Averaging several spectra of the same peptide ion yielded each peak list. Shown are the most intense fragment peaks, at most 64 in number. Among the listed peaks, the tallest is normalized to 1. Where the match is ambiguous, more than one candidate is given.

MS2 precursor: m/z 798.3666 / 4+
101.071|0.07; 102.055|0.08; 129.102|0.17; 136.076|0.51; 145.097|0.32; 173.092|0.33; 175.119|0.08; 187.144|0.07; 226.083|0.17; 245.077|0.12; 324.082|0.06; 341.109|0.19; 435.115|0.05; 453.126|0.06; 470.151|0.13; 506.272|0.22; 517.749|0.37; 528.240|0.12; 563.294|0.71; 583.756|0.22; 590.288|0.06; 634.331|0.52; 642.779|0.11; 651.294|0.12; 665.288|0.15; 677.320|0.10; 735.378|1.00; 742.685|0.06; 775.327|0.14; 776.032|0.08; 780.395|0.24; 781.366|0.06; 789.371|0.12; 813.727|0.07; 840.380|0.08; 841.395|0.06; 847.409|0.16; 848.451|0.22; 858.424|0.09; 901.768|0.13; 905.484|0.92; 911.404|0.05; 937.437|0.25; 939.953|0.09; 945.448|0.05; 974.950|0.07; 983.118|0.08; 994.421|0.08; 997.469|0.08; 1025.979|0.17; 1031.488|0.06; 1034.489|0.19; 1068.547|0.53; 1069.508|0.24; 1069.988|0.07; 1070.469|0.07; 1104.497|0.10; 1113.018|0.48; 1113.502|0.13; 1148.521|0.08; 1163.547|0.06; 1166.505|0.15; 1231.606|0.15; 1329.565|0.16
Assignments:
imm Q 101.071
a1 102.055
y1-18 129.102
imm Y 136.076
b2-18 226.083
b3-18 341.109
b4-18 470.151
y10(2+) 517.749
y6 590.288
y7 677.320
y21(3+) 776.032
y15(2+) 789.371
y22(3+) 813.727
y8 840.380
y8 iso1 841.395
y23(3+) 847.409
y24(3+) 901.768
y9 937.437
y18(2+) 974.950
y26(3+) 983.118
y19(2+) 1031.488
y10 1034.489
b18-18(2+) 1069.988
b18-17(2+) 1070.469
y20-17(2+) 1104.497
y20(2+) 1113.018
y20(2+) iso1 1113.502
y11 1148.521
y21(2+) 1163.547
Shortlist:
1) ENDEYTLTYIKQDGEKDNPPYSGNSGQK - very high, 99%
PTMs: none
Molecular formula: C136H204N36O53
Monoisotopic mass: 3189.4374 Da
Backbone bonds with an ion: 15 of 27
Order not fixed by the main ion series: E1-N2, D3-E4, K11-D13, G14-D17, G23-K28

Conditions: Taxon: Escherichia coli. Fragmentation technique: HCD.